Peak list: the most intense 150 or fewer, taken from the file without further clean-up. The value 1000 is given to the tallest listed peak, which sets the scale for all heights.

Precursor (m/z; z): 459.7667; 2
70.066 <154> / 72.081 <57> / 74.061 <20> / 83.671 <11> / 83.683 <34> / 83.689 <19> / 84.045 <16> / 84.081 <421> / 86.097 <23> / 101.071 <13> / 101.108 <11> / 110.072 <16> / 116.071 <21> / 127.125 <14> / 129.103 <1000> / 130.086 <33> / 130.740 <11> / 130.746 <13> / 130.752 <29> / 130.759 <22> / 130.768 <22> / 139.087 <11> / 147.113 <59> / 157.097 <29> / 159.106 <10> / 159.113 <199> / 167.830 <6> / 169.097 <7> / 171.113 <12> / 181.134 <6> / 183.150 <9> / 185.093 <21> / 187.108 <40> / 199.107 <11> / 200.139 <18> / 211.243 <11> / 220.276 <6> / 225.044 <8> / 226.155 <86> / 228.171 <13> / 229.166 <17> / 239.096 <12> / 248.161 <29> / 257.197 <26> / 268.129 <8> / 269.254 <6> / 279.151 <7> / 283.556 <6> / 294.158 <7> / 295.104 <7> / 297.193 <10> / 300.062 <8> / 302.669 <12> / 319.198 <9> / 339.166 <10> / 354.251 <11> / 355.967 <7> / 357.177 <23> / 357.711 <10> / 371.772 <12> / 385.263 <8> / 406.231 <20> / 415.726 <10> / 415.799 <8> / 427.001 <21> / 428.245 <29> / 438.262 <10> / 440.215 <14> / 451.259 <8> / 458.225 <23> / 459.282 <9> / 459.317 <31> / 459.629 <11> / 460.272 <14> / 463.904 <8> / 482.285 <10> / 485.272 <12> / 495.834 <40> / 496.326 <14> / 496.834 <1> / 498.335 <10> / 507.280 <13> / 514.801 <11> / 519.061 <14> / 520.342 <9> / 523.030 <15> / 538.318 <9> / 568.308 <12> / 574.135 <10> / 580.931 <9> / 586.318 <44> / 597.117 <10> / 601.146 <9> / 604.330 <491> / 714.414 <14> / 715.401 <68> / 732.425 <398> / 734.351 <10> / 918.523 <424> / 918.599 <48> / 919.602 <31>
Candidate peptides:
  SVKPTSATK	99%
Modified residues: none; Matched intensity: 76%; Backbone bonds with an ion: 7 of 8; Species: Homo sapiens; Neutral mass: 917.519 Da; Order not fixed by the main ion series: S1-V2
Fragment assignments: y1 at 147.113; y2 at 248.161; y3 at 319.198; y4 at 406.231; y5 at 507.280; y6 at 604.330; y6++ at 302.669; y7 at 732.425; b2 at 187.108; y1-H2O at 129.103; y1-NH3 at 130.086; y6-H2O at 586.318; y6-NH3++ at 294.158; y7-H2O at 714.414; y7-NH3 at 715.401; y7-H2O++ at 357.711; b2-H2O at 169.097; b3-H2O at 297.193; a2 at 159.113; p at 918.523; PTSA internal at 357.177; PTSAT internal at 458.225; imm. P at 70.066; imm. V at 72.081; imm. T at 74.061; imm. K-NH3 at 84.081; imm. K at 101.108

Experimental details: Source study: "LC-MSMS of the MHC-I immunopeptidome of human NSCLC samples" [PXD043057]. organism=Homo sapiens. Conditions of this sample: material: lung tumor tissue; clinical group: non-small cell lung carcinoma; extract: MHC class I immunoprecipitation (W6/32), eluted peptides. Was there a digestion step? No, the peptides were measured without protease treatment. Measured on orbitrap.